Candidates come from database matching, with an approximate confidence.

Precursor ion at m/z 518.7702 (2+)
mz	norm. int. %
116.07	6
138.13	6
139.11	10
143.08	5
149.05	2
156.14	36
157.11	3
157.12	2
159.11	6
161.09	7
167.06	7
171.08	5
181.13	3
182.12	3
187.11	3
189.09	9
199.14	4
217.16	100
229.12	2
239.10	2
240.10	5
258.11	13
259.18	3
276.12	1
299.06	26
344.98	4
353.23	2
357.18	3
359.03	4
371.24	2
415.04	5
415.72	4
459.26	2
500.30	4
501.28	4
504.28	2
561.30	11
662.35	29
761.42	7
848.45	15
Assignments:
  504.28 y4+
  561.30 y5+ +G
  662.35 y6+ +T
  761.42 y7+ +V
  848.45 y8+ +S
  189.09 b2+ +ST
  276.12 b3+ +S
  415.72 y8-H2O++
  171.08 b2-H2O+
  258.11 b3-H2O+
  357.18 b4-H2O+
  161.09 a2+
Sequences that fit:
#1 STSVTGSREI (99%)
PTMs: none
Elemental formula: C41H73N13O18
Error: +6.0 ppm
Backbone bonds with an ion: 5 of 9
Organism: Mus musculus

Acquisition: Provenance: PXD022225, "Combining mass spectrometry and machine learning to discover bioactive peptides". Sample: Mus musculus. The sample: material: brain; strain: C57BL/KS; genotype: Lepr db/+; health: lean control; time: age 15 weeks. Protease digestion: not performed. Fragmentation mode: HCD.